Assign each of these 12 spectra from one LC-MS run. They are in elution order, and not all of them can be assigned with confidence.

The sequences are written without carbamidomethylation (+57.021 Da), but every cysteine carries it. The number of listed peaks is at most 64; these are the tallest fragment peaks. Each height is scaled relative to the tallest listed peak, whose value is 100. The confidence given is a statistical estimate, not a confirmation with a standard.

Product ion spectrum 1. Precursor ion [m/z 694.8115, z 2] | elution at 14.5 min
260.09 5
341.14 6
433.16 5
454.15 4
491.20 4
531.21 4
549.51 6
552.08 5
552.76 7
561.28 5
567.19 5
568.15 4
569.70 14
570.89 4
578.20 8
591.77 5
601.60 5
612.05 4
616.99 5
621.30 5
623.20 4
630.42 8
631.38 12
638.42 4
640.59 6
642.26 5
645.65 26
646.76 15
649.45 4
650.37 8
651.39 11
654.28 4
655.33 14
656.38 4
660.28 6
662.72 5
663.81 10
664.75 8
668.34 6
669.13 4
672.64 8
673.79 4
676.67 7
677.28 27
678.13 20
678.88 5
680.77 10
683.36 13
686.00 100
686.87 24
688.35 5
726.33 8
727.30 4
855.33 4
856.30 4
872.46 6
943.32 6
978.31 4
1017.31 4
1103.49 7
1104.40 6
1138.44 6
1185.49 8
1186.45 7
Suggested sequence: EGVSCEASN(deam)IHGK
Certainty: 0.70
Assignments: 341.14 = y(3), 454.15 = y(4), 630.42 = y(12)++, 638.42 = y(6)-H2O, 686.00 = p-H2O++, 1103.49 = y(10), 1104.40 = y(10) 13C, 1185.49 = b(11), 1186.45 = b(11) 13C

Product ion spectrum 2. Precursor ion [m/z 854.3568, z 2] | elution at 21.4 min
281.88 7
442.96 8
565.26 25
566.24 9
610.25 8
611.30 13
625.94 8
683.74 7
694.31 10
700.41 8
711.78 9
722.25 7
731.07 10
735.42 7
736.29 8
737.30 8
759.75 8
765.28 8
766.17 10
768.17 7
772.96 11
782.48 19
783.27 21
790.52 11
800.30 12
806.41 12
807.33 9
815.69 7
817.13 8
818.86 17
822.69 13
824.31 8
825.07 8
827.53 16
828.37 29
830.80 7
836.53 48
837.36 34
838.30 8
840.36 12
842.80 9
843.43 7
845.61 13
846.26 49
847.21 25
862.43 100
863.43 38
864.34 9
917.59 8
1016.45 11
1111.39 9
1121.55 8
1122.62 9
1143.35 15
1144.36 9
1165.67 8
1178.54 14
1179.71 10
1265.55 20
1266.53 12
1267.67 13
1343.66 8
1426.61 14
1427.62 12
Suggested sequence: no confident match

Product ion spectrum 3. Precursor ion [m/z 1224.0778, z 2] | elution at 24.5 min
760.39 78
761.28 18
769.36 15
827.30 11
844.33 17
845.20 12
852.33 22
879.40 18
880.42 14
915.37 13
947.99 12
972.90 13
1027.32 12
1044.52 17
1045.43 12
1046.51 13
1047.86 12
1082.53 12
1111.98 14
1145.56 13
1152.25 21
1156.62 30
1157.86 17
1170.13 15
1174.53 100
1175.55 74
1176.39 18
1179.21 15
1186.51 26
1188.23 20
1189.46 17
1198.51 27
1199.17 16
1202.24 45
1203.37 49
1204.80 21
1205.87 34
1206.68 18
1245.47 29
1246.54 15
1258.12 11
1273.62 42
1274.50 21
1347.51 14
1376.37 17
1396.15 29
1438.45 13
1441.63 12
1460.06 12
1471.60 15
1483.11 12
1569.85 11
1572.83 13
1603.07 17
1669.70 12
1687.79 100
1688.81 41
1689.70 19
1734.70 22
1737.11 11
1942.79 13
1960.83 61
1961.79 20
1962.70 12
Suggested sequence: TQEKPEGTETTAPTTN(deam)GSLGDPSK
Certainty: 0.90
Modified residues: deamidation on N16
Molecular formula: C100H163N27O44
Share of listed intensity explained: 48%
Cleavages seen: 7 of 23
Assignments: 760.39 = y(8), 761.28 = y(8) 13C, 1174.53 = y(12), 1175.55 = y(12) 13C, 1202.24 = b(11), 1245.47 = y(13), 1246.54 = y(13) 13C, 1273.62 = b(12), 1274.50 = b(12) 13C, 1471.60 = b(14), 1572.83 = b(15), 1669.70 = b(16)-H2O, 1687.79 = b(16), 1688.81 = b(16) 13C, 1734.70 = y(18), 1942.79 = y(20)-H2O, 1960.83 = y(20), 1961.79 = y(20) 13C

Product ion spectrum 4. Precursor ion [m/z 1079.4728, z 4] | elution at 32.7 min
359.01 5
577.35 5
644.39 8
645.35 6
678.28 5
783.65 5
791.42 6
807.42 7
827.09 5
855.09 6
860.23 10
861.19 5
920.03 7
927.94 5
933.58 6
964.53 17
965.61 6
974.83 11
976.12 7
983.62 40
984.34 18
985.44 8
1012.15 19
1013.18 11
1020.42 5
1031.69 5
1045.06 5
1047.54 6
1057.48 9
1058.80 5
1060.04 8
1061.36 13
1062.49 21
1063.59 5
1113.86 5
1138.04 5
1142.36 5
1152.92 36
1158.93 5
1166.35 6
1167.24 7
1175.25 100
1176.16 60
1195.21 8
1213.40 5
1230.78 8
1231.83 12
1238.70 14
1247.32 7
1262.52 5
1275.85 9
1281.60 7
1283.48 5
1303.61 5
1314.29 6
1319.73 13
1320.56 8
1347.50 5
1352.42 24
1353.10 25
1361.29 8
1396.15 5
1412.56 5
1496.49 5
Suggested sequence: MQVDQEEPHTEEQQQQPQTPAENKAESEEMETSQAGSK as its M+1 isotope
Certainty: 0.50
Lower-ranked matches: MQVDQEEPHTEEQQQ(deam)QPQTPAENKAESEEMETSQAGSK (0.15); MQVDQEEPHTEEQQQQPQ(deam)TPAENKAESEEMETSQAGSK (0.05)
Assignments for the first candidate: 359.01 = b(3), 577.35 = y(6), 678.28 = y(7), 791.42 = b(13)++, 807.42 = y(8), 860.23 = b(7), 861.19 = b(7) 13C, 927.94 = y(17)++, 983.62 = b(16)++, 1012.15 = y(19)++, 1062.49 = y(20)++, 1175.25 = y(22)++, 1238.70 = y(33)+++ or y(23)++, 1275.85 = b(33)+++, 1283.48 = y(12), 1319.73 = y(35)+++, 1352.42 = b(23)++ or y(36)+++, 1412.56 = y(13)

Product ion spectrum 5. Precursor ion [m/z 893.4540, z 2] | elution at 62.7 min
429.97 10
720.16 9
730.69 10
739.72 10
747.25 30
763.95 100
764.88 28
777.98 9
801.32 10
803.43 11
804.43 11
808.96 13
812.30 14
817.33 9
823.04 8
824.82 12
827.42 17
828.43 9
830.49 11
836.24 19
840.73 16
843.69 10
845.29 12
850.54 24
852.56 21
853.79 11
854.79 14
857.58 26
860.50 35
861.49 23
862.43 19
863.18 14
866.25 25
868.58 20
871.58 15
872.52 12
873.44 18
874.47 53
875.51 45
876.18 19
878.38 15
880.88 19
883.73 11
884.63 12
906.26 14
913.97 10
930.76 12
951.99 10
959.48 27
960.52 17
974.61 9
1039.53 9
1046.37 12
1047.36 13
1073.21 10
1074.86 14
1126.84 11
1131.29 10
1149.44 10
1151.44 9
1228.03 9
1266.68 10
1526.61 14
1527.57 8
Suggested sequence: MQPDQQVVIN(deam)CAIIR
Certainty: 0.60
Assignments: 747.25 = y(6), 763.95 = y(13)++, 827.42 = b(7), 828.43 = b(7) 13C, 860.50 = y(7), 861.49 = y(7) 13C, 884.63 = p-H2O++, 959.48 = y(8), 960.52 = y(8) 13C, 1039.53 = b(9), 1526.61 = y(13), 1527.57 = y(13) 13C

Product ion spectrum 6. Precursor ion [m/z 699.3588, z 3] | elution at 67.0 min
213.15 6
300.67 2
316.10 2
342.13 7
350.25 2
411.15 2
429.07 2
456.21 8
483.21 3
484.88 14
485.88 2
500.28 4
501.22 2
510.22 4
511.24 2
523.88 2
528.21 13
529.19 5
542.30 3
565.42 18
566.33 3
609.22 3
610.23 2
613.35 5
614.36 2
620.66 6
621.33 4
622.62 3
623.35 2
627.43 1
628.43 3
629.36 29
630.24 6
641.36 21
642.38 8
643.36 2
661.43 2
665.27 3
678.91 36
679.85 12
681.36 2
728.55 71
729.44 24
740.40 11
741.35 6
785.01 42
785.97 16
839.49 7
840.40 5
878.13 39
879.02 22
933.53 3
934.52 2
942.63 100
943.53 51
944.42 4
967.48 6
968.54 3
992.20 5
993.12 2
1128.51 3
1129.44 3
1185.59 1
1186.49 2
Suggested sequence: LVEWIVVQ(deam)CGPDVGRPDR
Certainty: 0.90
Modified residues: deamidation on Q8
Molecular formula: C92H146N26O28S
Share of listed intensity explained: 66%
Cleavages seen: 10 of 17
Assignments: 213.15 = b(2), 300.67 = y(5)++, 342.13 = b(3), 456.21 = y(8)++, 484.88 = y(9)++, 500.28 = a(4), 510.22 = b(4)-H2O, 511.24 = b(4)-H2O 13C, 528.21 = b(4), 529.19 = b(4) 13C, 613.35 = a(5), 623.35 = b(5)-H2O, 629.36 = y(11)++, 641.36 = b(5), 642.38 = b(5) 13C, 678.91 = y(12)++, 728.55 = y(13)++, 740.40 = b(6), 741.35 = b(6) 13C, 785.01 = y(14)++, 839.49 = b(7), 840.40 = b(7) 13C, 878.13 = y(15)++, 942.63 = y(16)++, 992.20 = y(17)++, 1185.59 = b(10)

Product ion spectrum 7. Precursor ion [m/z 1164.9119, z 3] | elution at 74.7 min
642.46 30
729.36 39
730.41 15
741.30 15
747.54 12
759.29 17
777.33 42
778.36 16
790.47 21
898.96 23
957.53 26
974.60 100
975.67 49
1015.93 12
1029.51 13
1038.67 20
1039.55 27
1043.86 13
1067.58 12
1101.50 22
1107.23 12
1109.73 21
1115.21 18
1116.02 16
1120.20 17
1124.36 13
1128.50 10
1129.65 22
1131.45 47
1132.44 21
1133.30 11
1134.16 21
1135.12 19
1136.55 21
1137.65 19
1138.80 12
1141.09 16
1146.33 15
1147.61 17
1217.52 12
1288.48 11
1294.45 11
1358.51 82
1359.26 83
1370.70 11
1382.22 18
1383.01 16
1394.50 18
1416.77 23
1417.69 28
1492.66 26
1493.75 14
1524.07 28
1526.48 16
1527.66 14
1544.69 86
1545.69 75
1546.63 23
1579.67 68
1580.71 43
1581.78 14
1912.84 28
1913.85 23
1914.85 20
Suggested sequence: SSPGLYTAPVQDSLQPTAVSPTYSSDISPVSPSR as its M+1 isotope
Certainty: 0.85
Modified residues: none
Molecular formula: C152H239N39O55
Share of listed intensity explained: 57%
Cleavages seen: 11 of 33
Assignments: 642.46 = y(6), 729.36 = y(7), 730.41 = y(7) 13C, 759.29 = b(8)-H2O, 777.33 = b(8), 778.36 = b(8) 13C, 790.47 = y(15)++, 957.53 = y(9), 974.60 = y(19)++, 1029.51 = y(20)-H2O++, 1038.67 = y(20)++, 1101.50 = b(11), 1129.65 = y(22)-H2O++, 1131.45 = y(11), 1132.44 = y(11) 13C, 1294.45 = y(12), 1358.51 = y(26)++, 1382.22 = b(27)++, 1416.77 = b(28)-H2O++ or b(14), 1492.66 = y(14), 1493.75 = y(14) 13C, 1544.69 = b(15), 1545.69 = b(15) 13C, 1579.67 = y(15), 1580.71 = y(15) 13C, 1912.84 = b(19), 1913.85 = b(19) 13C

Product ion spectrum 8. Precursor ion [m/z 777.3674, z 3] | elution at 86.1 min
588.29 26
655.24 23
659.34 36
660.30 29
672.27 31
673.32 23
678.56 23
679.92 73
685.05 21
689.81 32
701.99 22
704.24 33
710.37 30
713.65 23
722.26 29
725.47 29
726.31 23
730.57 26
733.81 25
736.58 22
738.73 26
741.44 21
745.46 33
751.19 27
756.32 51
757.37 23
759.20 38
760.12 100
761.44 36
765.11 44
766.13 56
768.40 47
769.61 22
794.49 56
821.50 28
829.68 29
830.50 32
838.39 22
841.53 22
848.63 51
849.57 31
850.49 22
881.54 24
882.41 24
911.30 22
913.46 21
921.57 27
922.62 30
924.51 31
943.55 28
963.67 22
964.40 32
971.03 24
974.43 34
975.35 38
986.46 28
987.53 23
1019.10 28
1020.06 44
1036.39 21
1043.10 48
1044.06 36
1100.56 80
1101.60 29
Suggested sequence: EEFQLNTFMSQSDIANAIDR as its M+1 isotope
Certainty: 0.50
Assignments: 588.29 = y(5), 659.34 = y(6), 678.56 = b(11)++, 761.44 = b(6), 964.40 = b(17)++, 974.43 = y(9), 1100.56 = y(19)++

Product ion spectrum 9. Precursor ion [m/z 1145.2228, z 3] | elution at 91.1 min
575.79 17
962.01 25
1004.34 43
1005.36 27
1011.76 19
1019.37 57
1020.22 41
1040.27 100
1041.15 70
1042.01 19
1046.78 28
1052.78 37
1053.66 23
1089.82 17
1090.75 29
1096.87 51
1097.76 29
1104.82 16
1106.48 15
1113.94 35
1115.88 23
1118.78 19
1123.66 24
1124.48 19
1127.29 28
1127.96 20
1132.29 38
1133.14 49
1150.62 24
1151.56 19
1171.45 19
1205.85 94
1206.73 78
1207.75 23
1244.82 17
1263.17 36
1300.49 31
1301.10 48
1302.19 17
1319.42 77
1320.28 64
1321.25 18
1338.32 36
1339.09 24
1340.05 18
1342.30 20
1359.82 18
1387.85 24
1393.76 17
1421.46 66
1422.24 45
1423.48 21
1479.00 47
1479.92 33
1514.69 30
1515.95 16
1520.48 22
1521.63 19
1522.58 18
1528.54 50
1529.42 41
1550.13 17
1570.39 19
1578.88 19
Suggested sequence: EM(ox)QADGFNIFAIGVADADYSELVQIGSKPSSR as its M+2 isotope
Certainty: 0.90
Modified residues: oxidation on M2
Molecular formula: C149H231N39O52S
Share of listed intensity explained: 34%
Cleavages seen: 15 of 31
Assignments: 962.01 = y(18)++, 1011.76 = y(19)++, 1040.27 = y(20)++, 1052.78 = y(30)+++, 1096.87 = y(21)++, 1132.29 = y(22)++, 1171.45 = y(11), 1205.85 = y(23)++, 1300.49 = y(12), 1301.10 = b(24)++, 1319.42 = y(25)++, 1387.85 = y(13), 1421.46 = y(27)++, 1479.00 = y(28)++, 1514.69 = y(29)++

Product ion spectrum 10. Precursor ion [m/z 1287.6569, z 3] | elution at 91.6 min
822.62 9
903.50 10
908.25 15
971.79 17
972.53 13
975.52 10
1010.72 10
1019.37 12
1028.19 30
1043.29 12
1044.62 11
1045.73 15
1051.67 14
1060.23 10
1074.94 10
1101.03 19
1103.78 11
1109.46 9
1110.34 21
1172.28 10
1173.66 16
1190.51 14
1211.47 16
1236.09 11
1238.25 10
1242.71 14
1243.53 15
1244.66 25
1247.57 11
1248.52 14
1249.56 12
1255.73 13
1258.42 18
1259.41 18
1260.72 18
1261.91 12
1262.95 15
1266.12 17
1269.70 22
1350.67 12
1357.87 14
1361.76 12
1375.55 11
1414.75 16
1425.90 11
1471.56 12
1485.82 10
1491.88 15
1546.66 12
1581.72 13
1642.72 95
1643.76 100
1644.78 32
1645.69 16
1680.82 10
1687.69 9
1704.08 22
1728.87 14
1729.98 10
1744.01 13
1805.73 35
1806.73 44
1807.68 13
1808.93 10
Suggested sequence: LAAVVNNLNTGQVLHVVQALYPFSSSNDEELNFEK as its M+1 isotope
Certainty: 0.45
Lower-ranked matches: LAAVVNNLNTGQVLHVVQALYPFSSSN(deam)DEELNFEK (0.05)
Assignments for the first candidate: 822.62 = b(16)++, 903.50 = y(15)++, 908.25 = y(7), 971.79 = b(19)++, 1028.19 = b(20)++, 1109.46 = b(21)++ or y(19)++, 1425.90 = y(25)++, 1642.72 = y(14), 1704.08 = y(30)++, 1805.73 = y(15), 1806.73 = y(15) 13C

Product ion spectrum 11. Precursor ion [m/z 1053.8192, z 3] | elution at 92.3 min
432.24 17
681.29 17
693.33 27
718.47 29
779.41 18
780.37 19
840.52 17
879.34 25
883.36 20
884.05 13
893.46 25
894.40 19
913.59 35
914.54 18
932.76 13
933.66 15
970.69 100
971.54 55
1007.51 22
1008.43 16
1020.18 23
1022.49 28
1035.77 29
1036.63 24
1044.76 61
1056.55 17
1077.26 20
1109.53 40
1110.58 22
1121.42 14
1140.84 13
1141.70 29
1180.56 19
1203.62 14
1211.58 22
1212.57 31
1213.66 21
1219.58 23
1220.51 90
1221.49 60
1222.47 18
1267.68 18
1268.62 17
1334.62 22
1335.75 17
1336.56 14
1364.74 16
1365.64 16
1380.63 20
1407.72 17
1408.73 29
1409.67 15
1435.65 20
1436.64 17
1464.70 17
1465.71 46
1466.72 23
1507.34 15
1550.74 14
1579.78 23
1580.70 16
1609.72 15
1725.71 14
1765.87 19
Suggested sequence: DVFQ(deam)CEVQNVNFQDPASASESINFWVK
Certainty: 0.65
Lower-ranked matches: DVFQCEVQ(deam)NVNFQDPASASESINFWVK (0.15); DVFQCEVQN(deam)VNFQDPASASESINFWVK (0.10)
Assignments for the first candidate: 432.24 = y(3), 693.33 = y(5), 718.47 = y(13)++, 780.37 = b(6), 879.34 = b(7), 893.46 = y(7), 894.40 = y(7) 13C, 913.59 = y(16)++, 970.69 = y(17)++, 1007.51 = b(8), 1008.43 = b(8) 13C, 1020.18 = y(18)++, 1022.49 = y(8), 1077.26 = y(19)++, 1109.53 = y(9), 1110.58 = y(9) 13C, 1121.42 = b(9), 1180.56 = y(10), 1220.51 = b(10), 1221.49 = b(10) 13C, 1267.68 = y(11), 1268.62 = y(11) 13C, 1334.62 = b(11), 1335.75 = b(11) 13C, 1364.74 = b(24)++, 1435.65 = y(13), 1436.64 = y(13) 13C, 1507.34 = b(26)++, 1550.74 = y(14), 1609.72 = b(13)

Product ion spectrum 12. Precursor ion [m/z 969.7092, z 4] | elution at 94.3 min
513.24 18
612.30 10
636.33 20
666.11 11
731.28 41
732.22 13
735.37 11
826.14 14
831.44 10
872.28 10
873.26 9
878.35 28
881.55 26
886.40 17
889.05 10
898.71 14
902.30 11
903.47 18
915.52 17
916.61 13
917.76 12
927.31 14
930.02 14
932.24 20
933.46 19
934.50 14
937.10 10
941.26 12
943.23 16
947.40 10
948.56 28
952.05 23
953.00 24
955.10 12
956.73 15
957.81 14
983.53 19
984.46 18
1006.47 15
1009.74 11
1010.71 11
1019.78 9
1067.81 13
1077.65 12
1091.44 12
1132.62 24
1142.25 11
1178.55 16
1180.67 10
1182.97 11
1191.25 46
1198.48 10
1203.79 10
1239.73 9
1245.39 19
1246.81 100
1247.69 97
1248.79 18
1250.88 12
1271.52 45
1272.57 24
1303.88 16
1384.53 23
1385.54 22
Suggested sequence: VTEDENDEPIEIPSEDDGTVLLSTVTAQFPGACGLR(cit)
Certainty: 0.35
Assignments: 731.28 = y(7), 732.22 = y(7) 13C, 878.35 = y(8), 932.24 = b(8), 1006.47 = y(9), 1178.55 = y(11), 1198.48 = y(23)++, 1246.81 = y(24)++, 1271.52 = b(11), 1272.57 = b(11) 13C, 1384.53 = b(12), 1385.54 = b(12) 13C

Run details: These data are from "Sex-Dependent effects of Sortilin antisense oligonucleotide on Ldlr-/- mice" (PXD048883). Species: Mus musculus. Sample details: material: aortic arch; genotype: Ldlr knockout; medium: high-fat diet; time: 15 weeks of treatment; treatment: control antisense oligonucleotide (ASO-CT). Proteins were digested with trypsin. Acquisition details: instrument Orbitrap Fusion Lumos, fragmentation CID. Fragment m/z values are accurate only to about 0.5.